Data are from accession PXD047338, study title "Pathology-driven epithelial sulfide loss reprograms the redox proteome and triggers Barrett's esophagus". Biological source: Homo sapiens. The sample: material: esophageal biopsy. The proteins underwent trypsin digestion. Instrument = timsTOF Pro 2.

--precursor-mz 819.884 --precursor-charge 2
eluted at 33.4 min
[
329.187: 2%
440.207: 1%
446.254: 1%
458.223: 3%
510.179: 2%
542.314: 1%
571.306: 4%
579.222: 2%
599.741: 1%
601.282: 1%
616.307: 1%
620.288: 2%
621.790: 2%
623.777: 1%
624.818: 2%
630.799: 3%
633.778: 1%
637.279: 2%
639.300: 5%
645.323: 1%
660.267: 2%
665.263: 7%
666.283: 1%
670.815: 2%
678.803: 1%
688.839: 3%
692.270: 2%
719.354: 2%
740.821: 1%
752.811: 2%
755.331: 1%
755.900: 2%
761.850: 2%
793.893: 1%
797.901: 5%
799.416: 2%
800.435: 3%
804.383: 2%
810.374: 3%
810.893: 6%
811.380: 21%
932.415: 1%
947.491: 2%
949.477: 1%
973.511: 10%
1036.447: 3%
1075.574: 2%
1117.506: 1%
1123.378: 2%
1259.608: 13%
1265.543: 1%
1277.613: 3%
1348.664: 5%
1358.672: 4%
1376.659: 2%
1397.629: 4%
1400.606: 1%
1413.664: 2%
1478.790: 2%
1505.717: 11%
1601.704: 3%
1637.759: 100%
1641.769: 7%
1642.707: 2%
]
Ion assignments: 329.187 (b(3)+), 440.207 (b(4)-H2O+), 458.223 (b(4)+), 571.306 (b(5)+), 630.799 (b(11)-NH3++), 639.300 (b(11)++), 688.839 (b(12)++), 692.270 (y(6)+), 811.380 (p-NH3++), 947.491 (b(8)+), 1259.608 (b(11)-H2O+), 1277.613 (b(11)+), 1358.672 (b(12)-H2O+), 1376.659 (b(12)+), 1397.629 (y(12)+), 1505.717 (b(13)+)
Matches:
- LQSELKTM[Oxidation]QDSVED 99%
Mods: oxidation on M8 | Molecular formula: C66H111N17O29S | Monoisotopic mass: 1637.7454 Da | Intensity explained: 28% | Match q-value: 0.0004 | Protein match: Keratin, type II cytoskeletal 4 (KRT4, P19013) | Protein positions: 209-222 | Observed mass: 1637.753 Da | Specificity: one end was not made by the enzyme